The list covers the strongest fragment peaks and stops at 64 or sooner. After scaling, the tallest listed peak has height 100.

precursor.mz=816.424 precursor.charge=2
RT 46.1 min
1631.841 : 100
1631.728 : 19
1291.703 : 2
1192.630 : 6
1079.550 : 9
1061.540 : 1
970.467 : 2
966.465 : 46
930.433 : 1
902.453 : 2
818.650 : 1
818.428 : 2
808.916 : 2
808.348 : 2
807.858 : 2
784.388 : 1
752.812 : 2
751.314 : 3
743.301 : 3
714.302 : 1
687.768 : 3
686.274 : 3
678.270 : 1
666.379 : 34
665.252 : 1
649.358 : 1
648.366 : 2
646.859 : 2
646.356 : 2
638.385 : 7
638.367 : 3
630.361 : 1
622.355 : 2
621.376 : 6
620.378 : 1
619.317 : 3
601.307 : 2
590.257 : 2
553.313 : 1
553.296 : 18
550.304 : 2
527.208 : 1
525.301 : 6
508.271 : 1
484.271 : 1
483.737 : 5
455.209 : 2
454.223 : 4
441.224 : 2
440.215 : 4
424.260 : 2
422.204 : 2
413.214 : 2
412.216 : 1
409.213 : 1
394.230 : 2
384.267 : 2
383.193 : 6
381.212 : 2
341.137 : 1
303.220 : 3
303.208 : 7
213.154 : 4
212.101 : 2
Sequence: GPGEVLLPSYGSGDKR, probability 0.90
Chemical formula: C71H114N20O24
Bonds covered: 6 of 15
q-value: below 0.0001
Measured neutral mass: 1630.833 Da
Fragment assignments:
b3: 212.10
PGEV internal: 383.19
a5: 412.22
b5-18: 422.20
b5: 440.22
y9^2+: 483.74
a6: 525.30
b6: 553.30
y6-18: 601.31
y6: 619.32
a7: 638.39
y12^2+: 646.36
y12^2+ 13C: 646.86
b7-18: 648.37
b7: 666.38
y9: 966.47
y10-18: 1061.54
y10: 1079.55
y11: 1192.63
y12: 1291.70
prec: 1631.84

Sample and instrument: The material is from Flavobacterium johnsoniae. The sample: medium: CYE medium. Proteins were digested with trypsin. The instrument used was timsTOF Pro.